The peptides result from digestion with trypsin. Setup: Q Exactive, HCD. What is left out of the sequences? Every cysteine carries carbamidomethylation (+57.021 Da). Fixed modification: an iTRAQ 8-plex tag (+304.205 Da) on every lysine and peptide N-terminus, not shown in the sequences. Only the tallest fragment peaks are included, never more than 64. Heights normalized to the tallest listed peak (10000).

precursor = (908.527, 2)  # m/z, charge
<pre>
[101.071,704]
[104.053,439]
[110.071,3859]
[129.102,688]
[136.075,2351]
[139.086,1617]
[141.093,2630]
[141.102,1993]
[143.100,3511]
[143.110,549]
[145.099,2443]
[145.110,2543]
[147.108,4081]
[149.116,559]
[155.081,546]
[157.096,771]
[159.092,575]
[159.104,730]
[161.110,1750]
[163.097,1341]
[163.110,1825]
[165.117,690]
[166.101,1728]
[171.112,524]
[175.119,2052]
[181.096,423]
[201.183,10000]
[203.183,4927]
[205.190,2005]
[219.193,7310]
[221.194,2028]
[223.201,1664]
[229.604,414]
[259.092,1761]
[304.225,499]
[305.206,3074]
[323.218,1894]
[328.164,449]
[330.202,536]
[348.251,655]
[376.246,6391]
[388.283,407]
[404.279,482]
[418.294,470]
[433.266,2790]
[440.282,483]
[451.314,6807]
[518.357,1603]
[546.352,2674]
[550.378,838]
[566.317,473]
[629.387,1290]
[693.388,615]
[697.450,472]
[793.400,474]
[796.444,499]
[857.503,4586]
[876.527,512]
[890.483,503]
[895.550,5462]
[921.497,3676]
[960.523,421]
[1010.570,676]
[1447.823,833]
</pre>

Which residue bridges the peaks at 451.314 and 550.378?
The separation is 99.064, consistent with valine (V) at residue mass 99.068.

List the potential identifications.
AGIM(+15.99)LDPTFVK
Conf.: 99%
Next best: none in contention

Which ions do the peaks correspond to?
m/z 451.314: y1
m/z 376.246: b1
m/z 895.550: y5
m/z 857.503: b6-64
m/z 921.497: b6
m/z 433.266: b2
m/z 546.352: b3
m/z 518.357: a3
m/z 629.387: b4-64
m/z 550.378: y2
m/z 1010.570: y6
m/z 348.251: a1
m/z 693.388: b4
m/z 876.527: precursor-64^2
m/z 697.450: y3
m/z 104.053: immonium M

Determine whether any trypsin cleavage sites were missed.
No missed sites.

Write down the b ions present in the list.
b1, b2, b3, b4 and b6.

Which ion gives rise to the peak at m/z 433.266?
m/z 433.266 represents b2, namely the first 2 residues (AG), charge 1+.